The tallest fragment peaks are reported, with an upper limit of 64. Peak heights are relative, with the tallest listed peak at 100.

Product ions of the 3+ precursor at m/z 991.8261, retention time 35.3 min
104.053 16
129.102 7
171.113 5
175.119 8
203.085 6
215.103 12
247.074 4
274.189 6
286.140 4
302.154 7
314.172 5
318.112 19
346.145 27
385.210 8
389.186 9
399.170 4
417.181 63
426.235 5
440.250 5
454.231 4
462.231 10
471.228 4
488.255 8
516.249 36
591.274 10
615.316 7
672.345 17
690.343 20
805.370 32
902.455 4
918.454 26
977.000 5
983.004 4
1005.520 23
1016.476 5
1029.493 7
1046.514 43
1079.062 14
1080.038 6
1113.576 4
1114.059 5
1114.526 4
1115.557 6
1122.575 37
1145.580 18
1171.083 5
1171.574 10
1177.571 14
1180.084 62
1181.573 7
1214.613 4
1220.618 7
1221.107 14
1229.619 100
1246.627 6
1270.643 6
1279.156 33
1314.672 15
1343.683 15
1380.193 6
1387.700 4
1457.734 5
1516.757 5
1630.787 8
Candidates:
* VDMAVVDSFGRPIENPTVQIDVESAER | 0.99
Modified residues: none
Formula: C127H205N35O45S
Precursor mass error: +0.5 ppm
Matched intensity: 93%
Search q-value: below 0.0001
Protein: Threonine--tRNA ligase (thrS, Q6M057)
Organism: Methanococcus maripaludis
Order taken from the database: V1-D2, P12-I13, S24-E26
Peak annotations: 175.119 y1; 462.231 y4; 591.274 y5; 690.343 y6; 805.370 y7; 918.454 y8; 1046.514 y9; 1145.580 y10; 1246.627 y11; 1343.683 y12; 672.345 y12++; 1457.734 y13; 977.000 y17++; 1005.520 y18++; 1079.062 y19++; 1122.575 y20++; 1180.084 y21++; 1229.619 y22++; 1279.156 y23++; 1314.672 y24++; 1380.193 y25++; 215.103 b2; 346.145 b3; 417.181 b4; 516.249 b5; 615.316 b6; 1177.571 b11; 1387.700 b13; 1516.757 b14; 1630.787 b15; 1029.493 y9-NH3; 1113.576 y20-H2O++; 1114.059 y20-NH3++; 1171.083 y21-H2O++; 1171.574 y21-NH3++; 1220.618 y22-H2O++; 1221.107 y22-NH3++; 1270.643 y23-NH3++; 399.170 b4-H2O; 389.186 a4; 488.255 a5; 171.113 internal AV; 203.085 internal MA; 247.074 internal DM; 302.154 internal MAV; 314.172 internal VVD; 318.112 internal DMA; 385.210 internal AVVD; 426.235 internal PTVQ; 454.231 internal PIEN; 104.053 imm(M)

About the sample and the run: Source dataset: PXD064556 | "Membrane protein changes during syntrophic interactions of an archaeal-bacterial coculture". Species listed for the study: Nitratidesulfovibrio vulgaris str. Hildenborough and Methanococcus maripaludis S2. The sample was digested using trypsin. Run on Orbitrap Exploris 480, fragmented with HCD.